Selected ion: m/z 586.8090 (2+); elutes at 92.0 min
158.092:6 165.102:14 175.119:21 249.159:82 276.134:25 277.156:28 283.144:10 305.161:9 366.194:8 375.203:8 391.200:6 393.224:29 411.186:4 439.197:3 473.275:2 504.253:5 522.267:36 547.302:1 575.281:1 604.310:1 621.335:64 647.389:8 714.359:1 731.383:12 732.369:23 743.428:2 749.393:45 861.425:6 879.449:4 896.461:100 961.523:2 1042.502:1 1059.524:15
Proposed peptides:
#1 LYFQVEAFR - very strong
Modifications: none
Error: +0.7 ppm
Backbone bonds with an ion: 7 of 8
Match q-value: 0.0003
Protein match: Zona pellucida sperm-binding protein 3 (LOC100380781, A0A1S3KPB9)
Protein positions: 318-326
Organism: Salmo salar
Assignments: y(1) at 175.119 | y(3) at 393.224 | y(4) at 522.267 | y(5) at 621.335 | y(6) at 749.393 | y(6)^2 at 375.203 | y(7) at 896.461 | y(8) at 1059.524 | b(2) at 277.156 | y(1)-NH3 at 158.092 | y(2)-NH3 at 305.161 | y(4)-H2O at 504.253 | y(5)-NH3 at 604.310 | y(6)-H2O at 731.383 | y(6)-NH3 at 732.369 | y(6)-H2O^2 at 366.194 | y(8)-NH3 at 1042.502 | a(2) at 249.159 | int. FQ at 276.134 | int. YFQ at 439.197

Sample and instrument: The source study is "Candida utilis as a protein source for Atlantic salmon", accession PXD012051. The sample derives from Salmo salar. Protease for the digest: trypsin. Instrument for these spectra: Q Exactive.